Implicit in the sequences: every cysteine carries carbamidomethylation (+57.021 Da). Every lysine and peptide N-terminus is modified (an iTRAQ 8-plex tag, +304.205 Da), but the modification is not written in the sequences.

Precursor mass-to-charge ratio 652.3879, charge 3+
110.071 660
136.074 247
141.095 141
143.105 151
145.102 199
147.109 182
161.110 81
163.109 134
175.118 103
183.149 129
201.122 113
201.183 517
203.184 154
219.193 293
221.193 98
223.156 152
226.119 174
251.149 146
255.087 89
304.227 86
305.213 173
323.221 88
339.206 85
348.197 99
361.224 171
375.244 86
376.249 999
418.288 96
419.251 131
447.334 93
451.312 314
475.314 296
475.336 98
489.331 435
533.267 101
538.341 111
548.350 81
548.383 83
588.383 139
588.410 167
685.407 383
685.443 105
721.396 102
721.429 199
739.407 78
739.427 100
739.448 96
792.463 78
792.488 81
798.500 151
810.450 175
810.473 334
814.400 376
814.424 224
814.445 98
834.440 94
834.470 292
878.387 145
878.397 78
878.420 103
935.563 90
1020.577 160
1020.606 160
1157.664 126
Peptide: ALYSAPIHIFSK
Confidence: 99%
Next best: none in contention
Modified residues: only the fixed ones
Precursor error: -4.2 ppm
Intensity explained: 40%
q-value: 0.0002
Fragment annotation:
110.071 660 imm. H
136.074 247 imm. Y
141.095 141 ?
143.105 151 ?
145.102 199 ?
147.109 182 ?
161.110 81 ?
163.109 134 ?
175.118 103 ?
183.149 129 ?
201.122 113 ?
201.183 517 ?
203.184 154 ?
219.193 293 ?
221.193 98 ?
223.156 152 ?
226.119 174 ?
251.149 146 ?
255.087 89 ?
304.227 86 ?
305.213 173 whole tag
323.221 88 ?
339.206 85 ?
348.197 99 ?
361.224 171 ?
375.244 86 ?
376.249 999 b(1)
418.288 96 ?
419.251 131 ?
447.334 93 ?
451.312 314 y(1)
475.314 296 ?
475.336 98 ?
489.331 435 b(2)
533.267 101 ?
538.341 111 y(2)
548.350 81 ?
548.383 83 ?
588.383 139 ?
588.410 167 ?
685.407 383 y(3)
685.443 105 ?
721.396 102 ?
721.429 199 b(4)-H2O
739.407 78 ?
739.427 100 b(4)
739.448 96 ?
792.463 78 b(5)-H2O
792.488 81 ?
798.500 151 y(4)
810.450 175 ?
810.473 334 b(5)
814.400 376 ?
814.424 224 ?
814.445 98 ?
834.440 94 ?
834.470 292 ?
878.387 145 ?
878.397 78 ?
878.420 103 ?
935.563 90 y(5)
1020.577 160 ?
1020.606 160 b(7)
1157.664 126 b(8)

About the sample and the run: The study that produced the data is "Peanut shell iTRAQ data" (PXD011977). Sample: Arachis hypogaea. Recorded for this sample: run type: fraction series; material: shell; extract: high-pH reversed-phase peptide fraction; itraq channels: mixed treatment conditions. The protease here was trypsin. The experiment used TripleTOF 5600 as its mass spectrometer.